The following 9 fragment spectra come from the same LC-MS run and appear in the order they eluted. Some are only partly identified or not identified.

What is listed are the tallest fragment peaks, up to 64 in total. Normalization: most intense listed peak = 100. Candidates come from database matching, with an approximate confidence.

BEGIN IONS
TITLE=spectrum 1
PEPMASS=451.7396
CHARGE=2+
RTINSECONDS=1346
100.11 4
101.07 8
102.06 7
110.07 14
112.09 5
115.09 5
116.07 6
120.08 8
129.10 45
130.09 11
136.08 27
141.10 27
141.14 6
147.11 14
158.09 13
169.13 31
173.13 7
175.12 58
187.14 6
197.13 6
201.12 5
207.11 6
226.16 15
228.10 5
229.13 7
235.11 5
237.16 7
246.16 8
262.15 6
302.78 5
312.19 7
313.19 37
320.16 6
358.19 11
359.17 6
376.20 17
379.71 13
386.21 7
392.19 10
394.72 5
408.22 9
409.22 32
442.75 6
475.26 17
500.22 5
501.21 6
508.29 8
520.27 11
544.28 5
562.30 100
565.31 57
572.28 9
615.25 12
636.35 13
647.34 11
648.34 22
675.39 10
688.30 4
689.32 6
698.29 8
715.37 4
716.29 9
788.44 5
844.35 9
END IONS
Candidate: SGT[Dehydrated]ISVNSR
Certainty: more likely than not, 70%
Also possible: S[Dehydrated]GTISVNSR - less likely, 20%
Interpreted peaks under the best match: imm R-NH3 (112.09) | y(1)-NH3 (158.09) | y(1) (175.12) | b(3) (228.10) | y(4)-H2O^2 (229.13) | y(2) (262.15) | y(3)-NH3 (359.17) | y(3) (376.20) | y(7)^2 (379.71) | y(8)^2 (408.22) | y(4) (475.26) | y(5)-H2O (544.28) | y(5) (562.30) | y(6) (675.39)

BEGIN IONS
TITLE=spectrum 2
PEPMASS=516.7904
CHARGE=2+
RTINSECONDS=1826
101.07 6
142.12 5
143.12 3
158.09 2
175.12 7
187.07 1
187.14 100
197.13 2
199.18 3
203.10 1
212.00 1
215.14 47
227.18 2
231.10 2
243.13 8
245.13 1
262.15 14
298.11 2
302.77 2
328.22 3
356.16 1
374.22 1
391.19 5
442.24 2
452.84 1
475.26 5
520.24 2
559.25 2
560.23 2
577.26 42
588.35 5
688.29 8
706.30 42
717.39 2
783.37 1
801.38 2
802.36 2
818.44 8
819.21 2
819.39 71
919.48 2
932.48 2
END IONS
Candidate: ITTQ[Deamidated]ITAGAR
Certainty: almost certain, 99%
Theoretical neutral mass: 1031.5611 Da; Error: +5.0 ppm; Order not fixed by the main ion series: A7-A9
Interpreted peaks: y(1)-NH3 (158.09) | y(1) (175.12) | a(2) (187.14) | b(2)-H2O (197.13) | int. TT (203.10) | b(2) (215.14) | int. TQ[Deamidated] (231.10) | int. Q[Deamidated]I (243.13) | y(4) (374.22) | y(5) (475.26) | y(6) (588.35) | y(7) (717.39) | y(8) (818.44) | y(9) (919.48)

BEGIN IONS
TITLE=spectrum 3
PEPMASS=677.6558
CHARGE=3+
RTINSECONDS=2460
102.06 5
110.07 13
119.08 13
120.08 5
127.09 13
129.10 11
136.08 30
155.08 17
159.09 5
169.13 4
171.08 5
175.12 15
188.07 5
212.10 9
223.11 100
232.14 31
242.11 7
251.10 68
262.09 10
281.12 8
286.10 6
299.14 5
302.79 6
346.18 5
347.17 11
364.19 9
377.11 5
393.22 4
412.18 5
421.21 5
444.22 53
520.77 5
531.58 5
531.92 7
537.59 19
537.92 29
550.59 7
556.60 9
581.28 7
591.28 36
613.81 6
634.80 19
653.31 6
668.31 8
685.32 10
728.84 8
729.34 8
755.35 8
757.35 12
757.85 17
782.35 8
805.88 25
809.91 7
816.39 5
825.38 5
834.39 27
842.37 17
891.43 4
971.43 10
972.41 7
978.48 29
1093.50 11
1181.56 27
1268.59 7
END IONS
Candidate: SYLGPGSTSPLESSSHPN[Deamidated]GR
Certainty: almost certain, 99%
Theoretical neutral mass: 2029.9341 Da; Error: +5.6 ppm; Protein match: Sodium-dependent neutral amino acid transporter SLC6A17 (Slc6a17, P31662); Position in protein: 693-712; Protein's organism: Rattus norvegicus; Order not fixed by the main ion series: S1-Y2, P10-L11
Interpreted peaks: imm E (102.06) | imm H (110.07) | int. GP-CO (127.09) | imm Y (136.08) | int. GP (155.08) | y(1) (175.12) | int. GPG (212.10) | a(2) (223.11) | y(2) (232.14) | int. PGS (242.11) | b(2) (251.10) | int. GPGS (299.14) | b(3)-H2O (346.18) | y(3) (347.17) | b(3) (364.19) | a(4) (393.22) | b(4) (421.21) | y(4) (444.22) | y(17)^3 (556.60) | y(5) (581.28) | y(11)^2 (591.28) | y(12)^2 (634.80) | y(6) (668.31) | y(13)^2 (685.32) | y(14)^2 (728.84) | y(14)^2 M+1 (729.34) | y(7) (755.35) | y(15)^2 (757.35) | y(15)^2 M+1 (757.85) | y(16)^2 (805.88) | y(17)-H2O^2 (825.38) | y(17)^2 (834.39) | y(8) (842.37) | y(9) (971.43) | y(11) (1181.56) | y(12) (1268.59)

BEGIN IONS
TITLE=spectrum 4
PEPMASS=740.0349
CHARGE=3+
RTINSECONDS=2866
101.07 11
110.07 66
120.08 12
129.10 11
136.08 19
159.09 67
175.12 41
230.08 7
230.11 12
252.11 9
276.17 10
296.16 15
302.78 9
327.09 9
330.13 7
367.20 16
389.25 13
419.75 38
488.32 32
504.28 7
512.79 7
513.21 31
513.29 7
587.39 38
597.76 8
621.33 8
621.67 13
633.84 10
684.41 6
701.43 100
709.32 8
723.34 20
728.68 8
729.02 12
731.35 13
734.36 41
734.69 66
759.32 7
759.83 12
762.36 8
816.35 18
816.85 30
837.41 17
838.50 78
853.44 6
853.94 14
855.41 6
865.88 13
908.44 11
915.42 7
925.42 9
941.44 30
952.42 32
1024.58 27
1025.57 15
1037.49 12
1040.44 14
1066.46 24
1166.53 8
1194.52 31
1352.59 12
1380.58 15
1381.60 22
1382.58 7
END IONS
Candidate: GN[Ammonia-loss]SDRPLNDNQWHNVVITR
Certainty: more likely than not, 70%
Interpreted peaks: imm Q (101.07) | imm H (110.07) | imm W (159.09) | y(1) (175.12) | int. ND (230.08) | int. HN (252.11) | y(2) (276.17) | y(3) (389.25) | y(7)^2 (419.75) | y(4) (488.32) | y(8)-NH3^2 (504.28) | y(8)^2 (512.79) | b(5) (513.21) | y(5) (587.39) | b(11)^2 (597.76) | y(10)^2 (633.84) | y(6)-NH3 (684.41) | y(6) (701.43) | b(7) (723.34) | precursor-NH3^3 (734.36) | precursor-NH3^3 M+1 (734.69) | b(13)^2 (759.32) | b(13)^2 M+1 (759.83) | b(14)^2 (816.35) | b(14)^2 M+1 (816.85) | y(7) (838.50) | y(14)^2 (853.44) | b(15)^2 (865.88) | b(16)^2 (915.42) | b(9) (952.42) | y(8) (1024.58) | b(10) (1066.46) | a(11) (1166.53) | b(11) (1194.52) | b(12) (1380.58)

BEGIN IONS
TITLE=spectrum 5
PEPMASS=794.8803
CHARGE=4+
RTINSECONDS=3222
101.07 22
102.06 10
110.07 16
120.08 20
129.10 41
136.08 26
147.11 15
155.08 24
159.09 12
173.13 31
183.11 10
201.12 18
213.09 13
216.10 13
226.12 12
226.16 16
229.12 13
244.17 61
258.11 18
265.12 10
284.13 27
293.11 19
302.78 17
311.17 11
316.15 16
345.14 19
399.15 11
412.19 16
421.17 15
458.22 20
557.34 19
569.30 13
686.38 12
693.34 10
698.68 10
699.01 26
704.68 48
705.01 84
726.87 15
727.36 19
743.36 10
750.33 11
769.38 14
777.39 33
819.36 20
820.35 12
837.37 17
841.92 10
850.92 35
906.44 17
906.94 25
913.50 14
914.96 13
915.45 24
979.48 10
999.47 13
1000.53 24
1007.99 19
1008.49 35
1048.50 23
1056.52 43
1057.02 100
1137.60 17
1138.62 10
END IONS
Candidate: LSQEYESIDPGQQ[Deamidated]FTWEHSNLEANKPK
Certainty: about even, 50%
Also possible: LSQEYESIDPGQ[Deamidated]QFTWEHSNLEANKPK - about even, 45%
Interpreted peaks under the best match: imm Q (101.07) | imm E (102.06) | imm H (110.07) | imm F (120.08) | y(1)-H2O (129.10) | imm Y (136.08) | y(1) (147.11) | int. PG (155.08) | imm W (159.09) | a(2) (173.13) | b(2)-H2O (183.11) | b(2) (201.12) | int. DP (213.09) | int. SQ (216.10) | y(2)-H2O (226.16) | int. ID (229.12) | y(2) (244.17) | int. QE (258.11) | int. EY-CO (265.12) | int. EY (293.11) | b(3)-H2O (311.17) | int. SID (316.15) | int. SQE (345.14) | int. PGQQ[Deamidated] (412.19) | int. QEY (421.17) | b(4) (458.22) | y(5) (557.34) | y(10)^2 (569.30) | y(6) (686.38) | y(18)^3 (704.68) | y(18)^3 M+1 (705.01) | y(12)^2 (726.87) | y(12)^2 M+1 (727.36) | b(6) (750.33) | y(13)^2 (777.39) | b(7)-H2O (819.36) | b(7)-NH3 (820.35) | b(7) (837.37) | y(14)-H2O^2 (841.92) | y(14)^2 (850.92) | y(15)-H2O^2 (906.44) | y(15)-NH3^2 (906.94) | y(8) (913.50) | y(15)^2 (915.45) | y(16)^2 (979.48) | y(17)-NH3^2 (999.47) | y(9) (1000.53) | y(17)^2 (1007.99) | y(17)^2 M+1 (1008.49) | y(18)^2 (1056.52) | y(18)^2 M+1 (1057.02) | y(10) (1137.60)

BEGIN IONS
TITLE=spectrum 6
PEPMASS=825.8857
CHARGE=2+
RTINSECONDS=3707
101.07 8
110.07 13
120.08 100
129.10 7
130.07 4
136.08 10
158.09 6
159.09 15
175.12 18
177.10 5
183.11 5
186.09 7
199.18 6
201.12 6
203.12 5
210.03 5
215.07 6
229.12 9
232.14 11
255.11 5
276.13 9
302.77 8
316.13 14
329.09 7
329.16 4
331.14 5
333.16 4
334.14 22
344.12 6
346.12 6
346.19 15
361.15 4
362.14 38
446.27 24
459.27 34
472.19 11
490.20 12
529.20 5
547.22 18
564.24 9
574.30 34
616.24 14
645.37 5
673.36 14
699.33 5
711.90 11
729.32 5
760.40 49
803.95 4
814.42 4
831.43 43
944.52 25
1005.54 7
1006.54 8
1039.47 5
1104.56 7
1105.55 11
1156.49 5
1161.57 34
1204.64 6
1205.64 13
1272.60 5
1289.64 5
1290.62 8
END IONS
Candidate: [Formyl]-EGFQGC[Carbamidomethyl]LASVDLNGR
Certainty: highly likely, 90%
Theoretical neutral mass: 1649.7468 Da; Error: +6.1 ppm; Order not fixed by the main ion series: E1-G2
Interpreted peaks: imm Q (101.07) | imm F (120.08) | y(1)-NH3 (158.09) | y(1) (175.12) | int. QG (186.09) | int. DL-CO (201.12) | b(2) (215.07) | int. DL (229.12) | y(2) (232.14) | int. FQ (276.13) | y(3)-NH3 (329.16) | int. GFQ (333.16) | a(3) (334.14) | b(3)-H2O (344.12) | int. QGC[Carbamidomethyl] (346.12) | y(3) (346.19) | b(3) (362.14) | y(4) (459.27) | b(4)-H2O (472.19) | b(4) (490.20) | b(5)-H2O (529.20) | b(5) (547.22) | y(5) (574.30) | y(6) (673.36) | y(7) (760.40) | y(8) (831.43) | y(9) (944.52) | y(10) (1104.56) | y(11) (1161.57) | y(12)-NH3 (1272.60) | y(12) (1289.64)

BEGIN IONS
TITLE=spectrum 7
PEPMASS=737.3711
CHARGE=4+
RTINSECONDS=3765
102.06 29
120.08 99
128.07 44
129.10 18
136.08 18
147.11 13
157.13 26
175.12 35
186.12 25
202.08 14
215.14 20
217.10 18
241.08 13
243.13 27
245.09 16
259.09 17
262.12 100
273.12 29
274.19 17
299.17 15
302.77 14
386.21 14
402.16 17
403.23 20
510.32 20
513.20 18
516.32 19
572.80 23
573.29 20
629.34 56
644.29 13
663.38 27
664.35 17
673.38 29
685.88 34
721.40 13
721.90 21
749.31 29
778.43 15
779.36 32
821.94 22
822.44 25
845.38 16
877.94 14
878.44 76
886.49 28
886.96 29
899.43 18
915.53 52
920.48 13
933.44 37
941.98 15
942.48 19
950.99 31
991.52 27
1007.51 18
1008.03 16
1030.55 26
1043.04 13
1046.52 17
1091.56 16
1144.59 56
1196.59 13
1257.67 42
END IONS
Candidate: FNVGTDDIAIEESNAIINDGK[Carbamidomethyl]YHVVR
Certainty: more likely than not, 70%
Interpreted peaks: imm E (102.06) | imm F (120.08) | imm Y (136.08) | y(1) (175.12) | int. SN (202.08) | int. IE-CO (215.14) | int. EE-H2O (241.08) | int. IE (243.13) | b(2)-NH3 (245.09) | int. EE (259.09) | b(2) (262.12) | int. SNA (273.12) | y(2) (274.19) | int. NAI (299.17) | int. SNAI (386.21) | int. ESNA (402.16) | y(4) (510.32) | y(9)^2 (572.80) | y(10)^2 (629.34) | y(5) (673.38) | y(11)^2 (685.88) | y(12)^2 (721.40) | y(12)^2 M+1 (721.90) | b(7) (749.31) | y(13)^2 (778.43) | y(14)^2 (821.94) | y(14)^2 M+1 (822.44) | b(8)-NH3 (845.38) | y(15)-NH3^2 (877.94) | y(7) (915.53) | b(9) (933.44) | y(16)-H2O^2 (941.98) | y(16)-NH3^2 (942.48) | y(16)^2 (950.99) | y(8) (1030.55) | y(18)^2 (1043.04) | b(10) (1046.52) | y(9) (1144.59) | y(10) (1257.67)

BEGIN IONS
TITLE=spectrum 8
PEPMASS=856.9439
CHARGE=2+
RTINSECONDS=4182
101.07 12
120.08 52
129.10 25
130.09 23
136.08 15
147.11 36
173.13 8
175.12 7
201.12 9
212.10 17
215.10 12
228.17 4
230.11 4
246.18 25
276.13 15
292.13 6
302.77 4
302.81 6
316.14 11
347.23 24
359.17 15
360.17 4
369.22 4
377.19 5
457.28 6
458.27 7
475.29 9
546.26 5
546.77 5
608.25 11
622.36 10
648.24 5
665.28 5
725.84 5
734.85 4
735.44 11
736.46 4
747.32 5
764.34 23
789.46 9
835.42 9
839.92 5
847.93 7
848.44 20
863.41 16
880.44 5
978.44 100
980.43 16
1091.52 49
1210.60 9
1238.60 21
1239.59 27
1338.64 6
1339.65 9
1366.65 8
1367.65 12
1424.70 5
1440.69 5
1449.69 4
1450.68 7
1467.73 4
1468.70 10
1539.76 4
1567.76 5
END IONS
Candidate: [Formyl]-MRYEGVVDIFQTVK
Certainty: highly likely, 85%
Theoretical neutral mass: 1711.8603 Da; Error: +7.5 ppm; Order not fixed by the main ion series: M1-R2, Y3-E4
Interpreted peaks: imm Q (101.07) | imm F (120.08) | y(1)-H2O (129.10) | y(1)-NH3 (130.09) | imm Y (136.08) | y(1) (147.11) | int. TV-CO (173.13) | int. TV (201.12) | int. QT-H2O (212.10) | int. VD (215.10) | y(2)-H2O (228.17) | int. QT (230.11) | y(2) (246.18) | int. FQ (276.13) | b(2) (316.14) | y(3) (347.23) | int. FQT-H2O (359.17) | int. FQT (377.19) | y(4)-H2O (457.28) | y(4)-NH3 (458.27) | y(4) (475.29) | b(9)^2 (546.26) | b(9)^2 M+1 (546.77) | b(4) (608.25) | y(5) (622.36) | b(5)-NH3 (648.24) | b(5) (665.28) | b(12)-NH3^2 (725.84) | y(6) (735.44) | b(6)-NH3 (747.32) | b(6) (764.34) | a(7) (835.42) | precursor-H2O^2 (847.93) | b(7) (863.41) | b(8) (978.44) | b(9) (1091.52) | a(10) (1210.60) | b(10) (1238.60) | b(10) M+1 (1239.59) | b(11) (1366.65) | b(11) M+1 (1367.65) | b(12)-H2O (1449.69) | b(12)-NH3 (1450.68)

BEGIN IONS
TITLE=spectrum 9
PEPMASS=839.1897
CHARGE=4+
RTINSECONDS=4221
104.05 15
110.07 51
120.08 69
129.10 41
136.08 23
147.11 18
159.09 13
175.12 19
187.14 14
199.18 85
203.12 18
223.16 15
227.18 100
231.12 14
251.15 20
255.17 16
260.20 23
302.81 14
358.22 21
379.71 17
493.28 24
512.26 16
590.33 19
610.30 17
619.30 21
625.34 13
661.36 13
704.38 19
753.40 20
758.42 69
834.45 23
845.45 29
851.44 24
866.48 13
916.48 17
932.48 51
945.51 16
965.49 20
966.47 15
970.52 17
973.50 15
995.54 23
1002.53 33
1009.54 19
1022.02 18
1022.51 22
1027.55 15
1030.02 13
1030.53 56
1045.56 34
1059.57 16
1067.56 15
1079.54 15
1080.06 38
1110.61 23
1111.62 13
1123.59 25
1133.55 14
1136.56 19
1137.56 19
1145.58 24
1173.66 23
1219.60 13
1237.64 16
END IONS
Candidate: [Formyl]-IITHPNFNGNTLDNDIM[Oxidation]LIKLSSPATLNSR
Certainty: more likely than not, 80%
Also possible: IIT[Formyl]HPNFNGNTLDNDIM[Oxidation]LIKLSSPATLNSR - less likely, 5%
Protein match: Trypsin (P00761); Position in protein: 78-107; Protein's organism: Sus scrofa
Interpreted peaks under the best match: imm M (104.05) | imm H (110.07) | imm F (120.08) | y(1) (175.12) | a(2) (227.18) | b(2) (255.17) | y(7)^2 (379.71) | b(4) (493.28) | b(5) (590.33) | b(11)-H2O^2 (610.30) | b(11)^2 (619.30) | y(6) (661.36) | b(6) (704.38) | y(7) (758.42) | y(8) (845.45) | b(7) (851.44) | y(9) (932.48) | b(8) (965.49) | y(18)^2 (1002.53) | b(9) (1022.51) | y(10)-H2O (1027.55) | y(10) (1045.56) | b(10) (1136.56) | b(10) M+1 (1137.56) | y(11) (1173.66) | b(11)-H2O (1219.60)

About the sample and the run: The study covers Mus musculus and Rattus norvegicus. Enzymatic digestion was performed using trypsin. Peptides were fragmented with HCD.